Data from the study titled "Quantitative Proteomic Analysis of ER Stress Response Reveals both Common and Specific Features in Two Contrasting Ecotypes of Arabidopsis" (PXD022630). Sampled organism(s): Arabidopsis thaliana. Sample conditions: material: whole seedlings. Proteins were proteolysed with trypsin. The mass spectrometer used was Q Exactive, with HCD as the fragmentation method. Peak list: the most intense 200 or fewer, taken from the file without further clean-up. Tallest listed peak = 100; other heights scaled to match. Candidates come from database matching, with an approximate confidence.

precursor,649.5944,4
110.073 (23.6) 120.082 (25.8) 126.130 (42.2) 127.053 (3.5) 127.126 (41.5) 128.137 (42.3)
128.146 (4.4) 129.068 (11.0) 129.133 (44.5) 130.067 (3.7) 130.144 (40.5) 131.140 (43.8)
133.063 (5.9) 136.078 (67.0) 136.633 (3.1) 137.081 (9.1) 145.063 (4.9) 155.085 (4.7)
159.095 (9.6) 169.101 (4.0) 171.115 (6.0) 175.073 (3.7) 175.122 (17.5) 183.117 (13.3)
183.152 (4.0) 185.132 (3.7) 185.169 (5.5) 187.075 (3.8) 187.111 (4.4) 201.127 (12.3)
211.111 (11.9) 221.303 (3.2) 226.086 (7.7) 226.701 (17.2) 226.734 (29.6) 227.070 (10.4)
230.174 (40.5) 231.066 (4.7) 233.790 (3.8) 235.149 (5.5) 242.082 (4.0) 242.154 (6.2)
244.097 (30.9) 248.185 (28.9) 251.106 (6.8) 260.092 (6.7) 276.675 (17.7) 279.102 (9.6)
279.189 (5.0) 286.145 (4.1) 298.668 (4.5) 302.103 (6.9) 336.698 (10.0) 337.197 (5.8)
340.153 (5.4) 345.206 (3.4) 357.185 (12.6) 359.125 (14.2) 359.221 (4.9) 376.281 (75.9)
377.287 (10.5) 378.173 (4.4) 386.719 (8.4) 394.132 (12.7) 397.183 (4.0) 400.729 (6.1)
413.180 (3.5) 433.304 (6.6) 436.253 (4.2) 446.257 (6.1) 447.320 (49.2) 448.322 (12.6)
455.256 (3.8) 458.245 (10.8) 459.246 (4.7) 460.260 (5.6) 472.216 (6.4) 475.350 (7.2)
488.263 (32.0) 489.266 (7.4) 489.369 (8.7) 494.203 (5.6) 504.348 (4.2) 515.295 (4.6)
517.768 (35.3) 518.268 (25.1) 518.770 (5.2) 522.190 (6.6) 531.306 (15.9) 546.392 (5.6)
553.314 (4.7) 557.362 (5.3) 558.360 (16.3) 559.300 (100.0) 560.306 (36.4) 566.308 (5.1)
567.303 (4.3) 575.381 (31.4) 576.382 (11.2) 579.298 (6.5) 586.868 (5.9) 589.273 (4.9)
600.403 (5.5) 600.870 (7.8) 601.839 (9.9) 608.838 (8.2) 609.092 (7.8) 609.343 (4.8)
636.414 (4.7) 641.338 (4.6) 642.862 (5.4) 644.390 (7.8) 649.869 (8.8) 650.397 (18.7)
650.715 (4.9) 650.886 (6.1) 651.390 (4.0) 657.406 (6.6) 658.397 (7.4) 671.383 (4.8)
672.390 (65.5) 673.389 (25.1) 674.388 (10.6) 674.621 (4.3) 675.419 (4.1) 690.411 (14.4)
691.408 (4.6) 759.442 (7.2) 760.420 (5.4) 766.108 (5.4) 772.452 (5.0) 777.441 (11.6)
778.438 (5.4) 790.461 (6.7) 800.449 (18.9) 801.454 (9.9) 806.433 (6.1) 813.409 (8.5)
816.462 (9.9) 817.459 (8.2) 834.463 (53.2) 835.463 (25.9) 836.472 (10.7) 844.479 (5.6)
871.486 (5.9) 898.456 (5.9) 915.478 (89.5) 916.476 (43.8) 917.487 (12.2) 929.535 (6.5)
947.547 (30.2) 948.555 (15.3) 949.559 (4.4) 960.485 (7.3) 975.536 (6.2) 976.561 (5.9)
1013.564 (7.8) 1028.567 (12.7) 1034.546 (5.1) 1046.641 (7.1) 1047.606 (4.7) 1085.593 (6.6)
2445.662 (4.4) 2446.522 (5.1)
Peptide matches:
  (+229.16)-EEALQDLGADDYVIGSDQAK(+229.16) [very high, 99%]
Mods: a TMT 6/10/11-plex tag on the N-terminus and a TMT 6/10/11-plex tag on K20; Molecular formula: C106[13C]8H181N25[15N]2O41; Calculated monoisotopic mass: 2594.3117 Da; Precursor mass error: +14.1 ppm; Explained intensity: 67%; Bonds covered: 15 of 19; Source protein: Cinnamyl alcohol dehydrogenase 5 (CAD5, O49482); Location: 218-237; Neutral mass: 2594.348 Da; Residues whose order the peaks leave open: A9-V13
Fragment annotation:
- 559.300: b3+
- 915.478: b6+
- 376.281: y1+
- 136.078: imm(Y)
- 672.390: b4+
- 834.463: y6+
- 447.320: y2+
- 129.133: reporter
- 131.140: reporter
- 916.476: b6+ 13C
- 128.137: reporter
- 126.130: reporter
- 127.126: reporter
- 130.144: reporter
- 230.174: intact tag
- 560.306: b3+ 13C
- 488.263: b2+
- 575.381: y3+
- 244.097: int. QD
- 947.547: y7+
- 835.463: y6+ 13C
- 673.389: b4+ 13C
- 800.449: b5+
- 558.360: y3-NH3+
- 531.306: a3+
- 948.555: y7+ 13C
- 690.411: y4+
- 359.125: int. GADD
- 1028.567: b7+
- 394.132: int. DDY
- 357.185: int. LQD
- 448.322: y2+ 13C
- 917.487: b6+ 13C2
- 777.441: y5+
- 576.382: y3+ 13C
- 129.068: int. GA
- 836.472: y6+ 13C2
- 674.388: b4+ 13C2
- 377.287: y1+ 13C
- 336.698: y4-H2O++
- 816.462: y6-H2O+
- 801.454: b5+ 13C
- 279.102: int. DY
- 137.081: imm(Y) 13C
- 817.459: y6-H2O+ 13C
- 644.390: a4+
- 489.266: b2+ 13C
- 759.442: y5-H2O+
- 302.103: int. ADD
- 251.106: int. DY-CO
- 260.092: int. GSD
- 1085.593: b8+
- 929.535: y7-H2O+
- 242.154: int. LQ
- 171.115: int. LG
- 898.456: y15++
- 337.197: y4-H2O++ 13C
- 460.260: a2+
- 778.438: y5+ 13C
- 760.420: y5-NH3+
- 557.362: y3-H2O+
- 772.452: a5+
- 145.063: int. GS
- 359.221: b1+
- 231.066: int. DD
- 515.295: y8-NH3++
- 691.408: y4+ 13C
- 378.173: int. DYV
- 949.559: y7+ 13C2
- 286.145: int. DLG
- 242.082: int. GSD-H2O
- 187.075: int. AD
- 185.132: int. AL
- 127.053: int. GS-H2O